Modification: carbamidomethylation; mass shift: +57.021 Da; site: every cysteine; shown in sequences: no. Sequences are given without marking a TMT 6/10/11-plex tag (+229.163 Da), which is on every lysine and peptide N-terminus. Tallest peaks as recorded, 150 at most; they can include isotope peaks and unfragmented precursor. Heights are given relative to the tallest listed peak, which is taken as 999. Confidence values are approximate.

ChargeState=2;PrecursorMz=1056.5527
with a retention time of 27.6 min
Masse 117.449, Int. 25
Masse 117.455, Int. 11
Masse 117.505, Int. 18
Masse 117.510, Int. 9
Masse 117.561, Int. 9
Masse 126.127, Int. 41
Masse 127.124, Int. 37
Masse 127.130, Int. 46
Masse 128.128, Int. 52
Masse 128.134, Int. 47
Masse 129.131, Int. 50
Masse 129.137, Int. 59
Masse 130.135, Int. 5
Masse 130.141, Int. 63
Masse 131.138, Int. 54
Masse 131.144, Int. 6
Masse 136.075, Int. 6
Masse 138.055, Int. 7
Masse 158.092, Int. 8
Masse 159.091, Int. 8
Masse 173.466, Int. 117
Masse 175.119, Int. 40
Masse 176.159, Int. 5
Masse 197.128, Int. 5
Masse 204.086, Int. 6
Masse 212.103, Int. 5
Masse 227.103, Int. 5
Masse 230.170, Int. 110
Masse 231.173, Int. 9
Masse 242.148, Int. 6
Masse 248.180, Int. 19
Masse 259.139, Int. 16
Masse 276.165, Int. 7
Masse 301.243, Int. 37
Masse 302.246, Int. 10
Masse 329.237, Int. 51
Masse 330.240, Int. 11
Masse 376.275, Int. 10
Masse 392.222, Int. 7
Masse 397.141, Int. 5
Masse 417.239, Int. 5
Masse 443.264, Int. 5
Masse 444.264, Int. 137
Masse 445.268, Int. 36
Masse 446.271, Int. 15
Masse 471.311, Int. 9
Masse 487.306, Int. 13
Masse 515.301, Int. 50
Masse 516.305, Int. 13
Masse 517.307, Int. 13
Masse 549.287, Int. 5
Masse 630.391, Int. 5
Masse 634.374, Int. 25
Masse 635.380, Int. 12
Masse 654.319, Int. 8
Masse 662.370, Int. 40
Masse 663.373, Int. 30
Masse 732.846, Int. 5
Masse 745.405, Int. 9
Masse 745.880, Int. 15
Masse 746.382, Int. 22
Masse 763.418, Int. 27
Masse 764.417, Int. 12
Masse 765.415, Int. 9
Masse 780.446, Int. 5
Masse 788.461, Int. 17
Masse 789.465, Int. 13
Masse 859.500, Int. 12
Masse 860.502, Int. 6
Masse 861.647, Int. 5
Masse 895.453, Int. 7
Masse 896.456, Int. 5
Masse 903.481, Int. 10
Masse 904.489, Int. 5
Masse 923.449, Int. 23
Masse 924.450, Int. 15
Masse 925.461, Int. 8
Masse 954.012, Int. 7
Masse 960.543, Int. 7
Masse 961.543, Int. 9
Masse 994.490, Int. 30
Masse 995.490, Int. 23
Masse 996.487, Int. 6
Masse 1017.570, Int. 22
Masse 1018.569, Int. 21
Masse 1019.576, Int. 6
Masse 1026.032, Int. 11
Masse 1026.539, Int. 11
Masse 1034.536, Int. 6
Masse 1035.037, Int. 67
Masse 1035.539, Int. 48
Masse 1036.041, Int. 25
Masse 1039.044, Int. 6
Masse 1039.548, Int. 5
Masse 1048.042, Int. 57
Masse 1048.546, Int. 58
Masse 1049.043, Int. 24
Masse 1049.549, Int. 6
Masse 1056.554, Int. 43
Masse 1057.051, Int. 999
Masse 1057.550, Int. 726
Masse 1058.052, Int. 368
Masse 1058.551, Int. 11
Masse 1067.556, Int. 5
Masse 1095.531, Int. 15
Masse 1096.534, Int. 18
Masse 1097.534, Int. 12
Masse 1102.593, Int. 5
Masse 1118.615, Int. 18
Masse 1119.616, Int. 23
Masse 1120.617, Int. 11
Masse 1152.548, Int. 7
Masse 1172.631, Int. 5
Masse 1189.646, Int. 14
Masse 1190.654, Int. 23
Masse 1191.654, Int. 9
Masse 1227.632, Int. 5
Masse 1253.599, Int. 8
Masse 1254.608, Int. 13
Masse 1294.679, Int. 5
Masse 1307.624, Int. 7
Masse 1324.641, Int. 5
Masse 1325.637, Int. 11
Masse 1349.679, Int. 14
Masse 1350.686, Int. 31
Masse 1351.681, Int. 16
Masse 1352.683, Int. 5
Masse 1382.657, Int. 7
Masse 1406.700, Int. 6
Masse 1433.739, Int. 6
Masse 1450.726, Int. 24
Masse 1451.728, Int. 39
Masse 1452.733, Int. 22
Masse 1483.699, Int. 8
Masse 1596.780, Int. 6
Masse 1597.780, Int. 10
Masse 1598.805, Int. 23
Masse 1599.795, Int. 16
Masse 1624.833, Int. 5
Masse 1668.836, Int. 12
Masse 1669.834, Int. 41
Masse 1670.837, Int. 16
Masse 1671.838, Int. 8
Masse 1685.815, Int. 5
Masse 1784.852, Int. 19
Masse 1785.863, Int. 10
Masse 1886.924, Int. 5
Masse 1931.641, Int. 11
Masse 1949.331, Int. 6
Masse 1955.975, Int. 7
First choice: VDAFTCATGTAGTLAGITR, 99%
Calculated mass: 2111.0884 Da
Error: +1.2 ppm
Intensity explained: 38%
Cleavages seen: 14 of 18
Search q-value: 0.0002
Protein: Cysteine synthase 1 (CTHT_0069910, G0SHG2)
Organism: Chaetomium thermophilum
Measured neutral mass: 2111.091 Da
Fragment matches:
- y1+, 175.119
- y2+, 276.165
- y6+, 630.391
- y8+, 788.461
- y9+, 859.500
- y10+, 960.543
- y11+, 1017.570
- y12+, 1118.615
- y13+, 1189.646
- y14+, 1349.679
- y15+, 1450.726
- y17+, 1668.836
- b1+, 329.237
- b2+, 444.264
- b3+, 515.301
- b4+, 662.370
- b5+, 763.418
- b6+, 923.449
- b7+, 994.490
- b8+, 1095.531
- b9+, 1152.548
- b10+, 1253.599
- b11+, 1324.641
- y1-NH3+, 158.092
- y2-NH3+, 259.139
- y13-NH3+, 1172.631
- b5-H2O+, 745.405
- a1+, 301.243
- a3+, 487.306
- a4+, 634.374
- a6+, 895.453
- precursor-NH3++, 1048.042
- precursor++, 1056.554
- internal LAG, 242.148
- cleaved tag, 230.170
- reporter, 126.127
- reporter, 127.124
- reporter, 127.130
- reporter, 128.128
- reporter, 128.134
- reporter, 129.131
- reporter, 129.137
- reporter, 130.135
- reporter, 130.141
- reporter, 131.138
- reporter, 131.144
- cleaved tag M+1, 231.173
- a1+ M+1, 302.246
- b1+ M+1, 330.240
- b2+ M+1, 445.268
- b2+ M+2, 446.271
- b3+ M+1, 516.305
- a4+ M+1, 635.380
- b4+ M+1, 663.373
- b5+ M+1, 764.417
- b5+ M+2, 765.415
- y8+ M+1, 789.465
- y9+ M+1, 860.502
- a6+ M+1, 896.456
- b6+ M+1, 924.450
- b6+ M+2, 925.461
- y10+ M+1, 961.543
- b7+ M+1, 995.490
- b7+ M+2, 996.487
- y11+ M+1, 1018.569
- y11+ M+2, 1019.576
- precursor-NH3++ M+1, 1048.546
- precursor-NH3++ M+2, 1049.043
- precursor-NH3++ M+3, 1049.549
- b8+ M+1, 1096.534
- b8+ M+2, 1097.534
- y12+ M+1, 1119.616
- y12+ M+2, 1120.617
- y15+ M+1, 1451.728
- y15+ M+2, 1452.733

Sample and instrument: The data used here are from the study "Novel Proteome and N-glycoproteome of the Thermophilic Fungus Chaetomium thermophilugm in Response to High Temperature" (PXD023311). The material is from Thermochaetoides thermophila. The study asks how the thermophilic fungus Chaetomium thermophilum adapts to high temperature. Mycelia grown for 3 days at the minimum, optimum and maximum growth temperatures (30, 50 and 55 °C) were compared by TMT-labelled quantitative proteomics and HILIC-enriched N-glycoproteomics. Proteolysis was carried out with trypsin. For these measurements the instrument was Q Exactive Plus and fragmentation was done by HCD.